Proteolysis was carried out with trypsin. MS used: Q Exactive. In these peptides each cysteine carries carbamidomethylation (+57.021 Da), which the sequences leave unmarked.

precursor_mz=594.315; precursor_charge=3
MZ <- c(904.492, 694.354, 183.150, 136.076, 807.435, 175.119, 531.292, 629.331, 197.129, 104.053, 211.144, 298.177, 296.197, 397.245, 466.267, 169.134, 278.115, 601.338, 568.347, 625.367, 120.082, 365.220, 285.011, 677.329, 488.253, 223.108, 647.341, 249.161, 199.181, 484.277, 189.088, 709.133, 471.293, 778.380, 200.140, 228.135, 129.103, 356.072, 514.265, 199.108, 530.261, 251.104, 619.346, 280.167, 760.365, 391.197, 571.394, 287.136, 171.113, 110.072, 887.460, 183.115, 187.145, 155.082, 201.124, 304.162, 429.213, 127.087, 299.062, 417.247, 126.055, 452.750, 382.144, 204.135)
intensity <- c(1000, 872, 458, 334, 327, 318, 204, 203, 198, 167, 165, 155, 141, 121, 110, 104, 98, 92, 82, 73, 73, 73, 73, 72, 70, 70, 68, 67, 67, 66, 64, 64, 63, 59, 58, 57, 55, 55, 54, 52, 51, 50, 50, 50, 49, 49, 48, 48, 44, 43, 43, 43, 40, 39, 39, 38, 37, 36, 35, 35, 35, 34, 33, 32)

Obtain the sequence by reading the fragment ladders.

The 3+ precursor at m/z 594.315 corresponds to a neutral mass of 1779.923 Da.

y ions, from the C-terminus, starting at water plus a proton (19.018):
y1 175.119: +156.101 = R
y2 304.162: +129.043 = E
y3 417.247: +113.085 = L/I
y4 531.292: +114.045 = N
y5 694.354: +163.062 = Y
y6 807.435: +113.081 = L/I
y7 904.492: +97.057 = P
Taking the last y ion from MH+ leaves 876.44 = an unread stretch

From the N-terminus, the b series, with one proton (1.007) as its origin:
b2 199.108: +198.101 = tentatively P + T, order unknown
b3 298.177: +99.069 = V
b4 397.245: +99.068 = V
b5 484.277: +87.032 = S
b6 647.341: +163.064 = Y
b7 778.380: +131.039 = M

Given the precursor mass, the b ion at 778.380 and the y ion at 904.492 break bonds that are 99.07 apart: V

Putting the steps together: (198.101 Da)VVSYMVPLYNLER. This is not a full sequence. Each L may be isoleucine.

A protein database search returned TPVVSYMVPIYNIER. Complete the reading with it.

TP weighs 198.100, for the gap of 198.101.
Total: 1779.923 Da calculated, 1779.923 Da from the precursor.

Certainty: secure
What each peak is:
- immonium M, 104.053
- immonium Y, 136.076
- PV-CO internal, 169.134
- a_2, 171.113
- y_1, 175.119
- PI-CO internal, 183.150
- PV internal, 197.129
- b_2, 199.108
- NI-CO internal, 200.140
- PI internal, 211.144
- SY-CO internal, 223.108
- NI internal, 228.135
- SY internal, 251.104
- YN internal, 278.115
- b_3-H2O, 280.167
- y_2-NH3, 287.136
- PVV internal, 296.197
- b_3, 298.177
- y_2, 304.162
- SYM internal, 382.144
- IYN internal, 391.197
- b_4, 397.245
- y_3, 417.247
- y_7 2+, 452.750
- b_5-H2O, 466.267
- b_5, 484.277
- PIYN internal, 488.253
- y_4-NH3, 514.265
- y_4, 531.292
- PIYNI internal, 601.338
- a_6, 619.346
- b_6-H2O, 629.331
- b_6, 647.341
- y_5-NH3, 677.329
- y_5, 694.354
- b_7-H2O, 760.365
- b_7, 778.380
- y_6, 807.435
- y_7-NH3, 887.460
- y_7, 904.492